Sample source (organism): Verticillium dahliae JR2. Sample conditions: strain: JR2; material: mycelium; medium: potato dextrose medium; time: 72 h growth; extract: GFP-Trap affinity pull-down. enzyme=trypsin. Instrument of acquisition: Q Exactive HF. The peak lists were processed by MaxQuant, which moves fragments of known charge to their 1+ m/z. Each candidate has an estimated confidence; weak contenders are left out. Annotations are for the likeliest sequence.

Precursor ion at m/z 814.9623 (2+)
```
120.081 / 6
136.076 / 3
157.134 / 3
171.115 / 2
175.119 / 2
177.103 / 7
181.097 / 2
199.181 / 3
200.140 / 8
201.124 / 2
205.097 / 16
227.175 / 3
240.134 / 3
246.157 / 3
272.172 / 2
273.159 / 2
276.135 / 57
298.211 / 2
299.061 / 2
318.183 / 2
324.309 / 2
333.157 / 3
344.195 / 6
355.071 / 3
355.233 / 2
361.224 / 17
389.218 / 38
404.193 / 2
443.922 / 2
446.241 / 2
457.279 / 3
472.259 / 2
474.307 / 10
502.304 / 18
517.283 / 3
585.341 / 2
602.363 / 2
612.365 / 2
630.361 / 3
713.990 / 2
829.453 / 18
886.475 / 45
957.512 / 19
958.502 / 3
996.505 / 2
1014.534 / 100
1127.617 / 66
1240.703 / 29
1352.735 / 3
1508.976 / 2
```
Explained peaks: 175.12 y1 +R, 246.16 y2 +A, 829.45 y9, 886.48 y10 +G, 957.51 y11 +A, 1014.53 y12 +G, 1127.62 y13 +I, 1240.70 y14 +I, 205.10 b2 +GF, 276.14 b3 +A, 389.22 b4 +I, 502.30 b5 +I, 177.10 a2, 361.22 a4, 474.31 a5, 171.12 int(IG), 199.18 int(II-CO), 227.18 int(II), 298.21 int(AII), 355.23 int(IIGA), 120.08 immonium F
Peptide call: GFAIIIGAGPTSGAGIAR, 99%
Chemical formula: C73H121N21O21
Precursor error: +3.3 ppm
Share of listed intensity explained: 86%
Measured neutral mass: 1627.910 Da